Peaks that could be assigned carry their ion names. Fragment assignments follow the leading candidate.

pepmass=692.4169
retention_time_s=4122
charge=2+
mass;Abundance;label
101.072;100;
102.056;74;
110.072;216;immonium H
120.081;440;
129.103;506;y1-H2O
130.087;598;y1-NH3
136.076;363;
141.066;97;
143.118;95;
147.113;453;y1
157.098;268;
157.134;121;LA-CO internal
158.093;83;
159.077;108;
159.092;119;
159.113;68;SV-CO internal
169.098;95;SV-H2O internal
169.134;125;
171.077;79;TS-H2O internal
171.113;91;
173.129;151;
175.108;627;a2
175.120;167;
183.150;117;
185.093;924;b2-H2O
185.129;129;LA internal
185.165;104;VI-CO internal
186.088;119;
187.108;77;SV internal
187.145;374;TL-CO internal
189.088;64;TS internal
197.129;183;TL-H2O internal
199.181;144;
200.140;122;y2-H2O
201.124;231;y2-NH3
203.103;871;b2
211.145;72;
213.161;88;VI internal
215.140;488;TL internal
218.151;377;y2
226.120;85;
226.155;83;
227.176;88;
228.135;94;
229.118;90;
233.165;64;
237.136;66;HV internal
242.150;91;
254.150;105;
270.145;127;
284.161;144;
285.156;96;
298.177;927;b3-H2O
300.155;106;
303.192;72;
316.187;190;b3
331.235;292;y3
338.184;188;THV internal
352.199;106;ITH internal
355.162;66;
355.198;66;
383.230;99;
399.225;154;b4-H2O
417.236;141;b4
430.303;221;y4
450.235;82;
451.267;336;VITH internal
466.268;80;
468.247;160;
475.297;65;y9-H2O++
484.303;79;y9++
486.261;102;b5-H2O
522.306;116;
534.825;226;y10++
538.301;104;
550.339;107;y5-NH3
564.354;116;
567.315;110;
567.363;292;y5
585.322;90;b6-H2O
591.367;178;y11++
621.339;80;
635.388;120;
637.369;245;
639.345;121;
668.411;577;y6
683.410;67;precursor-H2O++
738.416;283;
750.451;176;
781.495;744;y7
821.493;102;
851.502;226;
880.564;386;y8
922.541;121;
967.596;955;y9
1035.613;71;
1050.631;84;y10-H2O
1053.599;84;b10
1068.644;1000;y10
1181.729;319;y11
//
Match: TTLTSVITHVLAK, 0.99
PTMs: none
Theoretical neutral mass: 1382.8133 Da
Matched intensity: 69%
Bonds covered: 11 of 12
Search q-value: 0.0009
Neutral mass: 1382.819 Da

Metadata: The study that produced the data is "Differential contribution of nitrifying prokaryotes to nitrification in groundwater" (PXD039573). Experimental condition: material: groundwater filter biomass (0.2 µm); setting: karstic carbonate rock aquifer groundwater; extract: phenol-chloroform protein extract, in-gel tryptic digest. Peptides were produced with trypsin as the protease. Fragmentation by HCD; spectra measured on Q Exactive HF.